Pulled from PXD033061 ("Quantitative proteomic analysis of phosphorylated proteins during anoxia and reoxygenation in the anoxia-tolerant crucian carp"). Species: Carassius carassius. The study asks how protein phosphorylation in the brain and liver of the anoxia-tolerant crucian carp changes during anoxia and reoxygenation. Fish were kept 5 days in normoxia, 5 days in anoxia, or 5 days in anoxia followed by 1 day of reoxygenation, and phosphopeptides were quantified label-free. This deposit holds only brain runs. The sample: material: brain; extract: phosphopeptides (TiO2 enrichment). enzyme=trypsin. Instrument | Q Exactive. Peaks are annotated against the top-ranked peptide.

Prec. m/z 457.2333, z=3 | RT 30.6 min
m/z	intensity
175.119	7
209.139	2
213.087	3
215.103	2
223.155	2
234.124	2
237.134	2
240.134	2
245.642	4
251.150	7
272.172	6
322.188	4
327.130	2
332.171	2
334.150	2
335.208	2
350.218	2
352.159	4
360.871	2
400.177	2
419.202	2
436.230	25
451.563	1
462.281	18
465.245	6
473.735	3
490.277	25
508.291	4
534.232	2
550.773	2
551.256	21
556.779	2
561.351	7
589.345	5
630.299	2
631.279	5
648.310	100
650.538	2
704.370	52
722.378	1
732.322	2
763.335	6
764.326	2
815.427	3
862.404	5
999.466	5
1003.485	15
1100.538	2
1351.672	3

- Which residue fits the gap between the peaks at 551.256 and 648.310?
  The distance between the peaks is 97.054, which fits the residue mass of proline (P), 97.053.

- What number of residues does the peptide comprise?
  Residue count: 11.

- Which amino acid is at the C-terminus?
  Arginine, i.e. R.

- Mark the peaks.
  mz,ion
175.119,y1 +R
322.188,y2 +F
436.230,y3 +N
551.256,y4 +D
648.310,y5 +P
763.335,y6 +D
862.404,y7 +V
999.466,y8 +H
556.779,y9²⁺ +L
508.291,b4
722.378,b6 +VD
419.202,y3-NH3
534.232,y4-NH3
630.299,y5-H2O
631.279,y5-NH3
240.134,b2-H2O
490.277,b4-H2O
245.642,b4-H2O²⁺
589.345,b5-H2O
704.370,b6-H2O
451.563,prec-NH3³⁺
209.139,internal HV-CO
213.087,internal DP
215.103,internal VD
223.155,internal LH-CO
237.134,internal HV
251.150,internal LH
327.130,internal PDN
350.218,internal LHV
352.159,internal HVD
465.245,internal LHVD

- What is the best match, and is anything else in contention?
  EKLHVDPDNFR
Confidence: 0.99
Other possibilities: -

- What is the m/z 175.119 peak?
  The signal at m/z 175.119 corresponds to y1, namely the last residue (R), charge 1+.